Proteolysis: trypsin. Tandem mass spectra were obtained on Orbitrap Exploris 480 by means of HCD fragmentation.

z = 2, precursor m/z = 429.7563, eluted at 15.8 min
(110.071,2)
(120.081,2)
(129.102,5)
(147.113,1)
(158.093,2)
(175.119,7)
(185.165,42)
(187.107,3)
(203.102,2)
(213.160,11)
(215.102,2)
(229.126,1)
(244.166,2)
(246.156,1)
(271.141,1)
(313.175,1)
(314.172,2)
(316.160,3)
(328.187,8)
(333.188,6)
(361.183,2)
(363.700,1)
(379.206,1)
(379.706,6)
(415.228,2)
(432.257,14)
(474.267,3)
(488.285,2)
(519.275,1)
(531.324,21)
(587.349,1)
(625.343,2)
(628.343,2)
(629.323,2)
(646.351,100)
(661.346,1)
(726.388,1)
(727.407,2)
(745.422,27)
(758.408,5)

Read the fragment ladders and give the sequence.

Precursor m/z 429.7563 at 2+ works out to 857.498 Da neutral mass.

The y ions, taken from the C-terminus, build up from water plus a proton (19.018):
y1 175.119: +156.101 = R
y2 246.156: +71.037 = A
y3 333.188: +87.032 = S
y4 432.257: +99.069 = V
y5 531.324: +99.067 = V
y6 646.351: +115.027 = D
y7 745.422: +99.071 = V
From the last y ion up to MH+: 113.08 = L/I

b ladder, read from the N-terminal end, beginning with a proton (1.007):
b2 213.160: +212.153 = a gap (could be L/I + V, in either order)
b3 328.187: +115.027 = D

The matching peptide is IVDVVSAR; 857.497 Da is its calculated mass. The masses do not tell L from I, so that choice is not read from the ladders.

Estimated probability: 99%
Assignments: y1 +R 175.119, y2 +A 246.156, y3 +S 333.188, y4 +V 432.257, y5 +V 531.324, y6 +D 646.351, y7 +V 745.422, b2 +IV 213.160, b3 +D 328.187, y1-NH3 158.093, y2-NH3 229.126, y3-NH3 316.160, y4-NH3 415.228, y6-H2O 628.343, y6-NH3 629.323, y7-H2O 727.407, a2 185.165, int. VS 187.107, int. VD 215.102, int. VDV 314.172
Apparently also in the isolation window: VGNLIGER/2 at m/z 429.25, with b3 271.141, y3 361.183, y4 474.267, y5 587.349